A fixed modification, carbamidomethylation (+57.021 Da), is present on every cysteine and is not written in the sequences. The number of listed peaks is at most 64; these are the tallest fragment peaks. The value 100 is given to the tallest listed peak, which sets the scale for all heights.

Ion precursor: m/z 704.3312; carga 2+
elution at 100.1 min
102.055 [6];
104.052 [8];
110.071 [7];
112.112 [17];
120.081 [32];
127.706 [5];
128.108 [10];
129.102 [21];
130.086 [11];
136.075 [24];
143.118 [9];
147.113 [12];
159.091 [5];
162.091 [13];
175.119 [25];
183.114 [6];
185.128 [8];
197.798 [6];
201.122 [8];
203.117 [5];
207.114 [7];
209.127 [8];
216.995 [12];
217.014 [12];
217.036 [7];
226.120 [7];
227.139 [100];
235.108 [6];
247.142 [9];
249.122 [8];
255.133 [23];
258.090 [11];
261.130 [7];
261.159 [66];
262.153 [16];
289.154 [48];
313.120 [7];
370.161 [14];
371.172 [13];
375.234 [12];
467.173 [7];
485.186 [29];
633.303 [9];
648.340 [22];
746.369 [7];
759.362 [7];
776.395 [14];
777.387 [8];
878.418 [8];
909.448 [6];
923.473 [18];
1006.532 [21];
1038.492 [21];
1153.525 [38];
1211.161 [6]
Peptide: (+26.02)-DLDDFQSWLSR
Confidence: 80%
Measured neutral mass: 1406.648 Da
Annotation: {"imm(F)": 120.08, "imm(W)": 159.09, "y1": 175.12, "internal LS-H2O": 183.11, "internal LS": 201.12, "a2": 227.14, "b2": 255.13, "y2": 262.15, "b3": 370.16, "y3": 375.23, "b4-H2O": 467.17, "b4": 485.19, "y5": 648.34, "y6": 776.40, "y7": 923.47, "y8": 1038.49, "y9": 1153.53}

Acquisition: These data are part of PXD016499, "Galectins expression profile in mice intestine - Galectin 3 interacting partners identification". The material is from Mus musculus. The sample: strain: C57BL/6; material: jejunum enterocytes. The proteins underwent trypsin digestion. The technique used to fragment the peptides was HCD.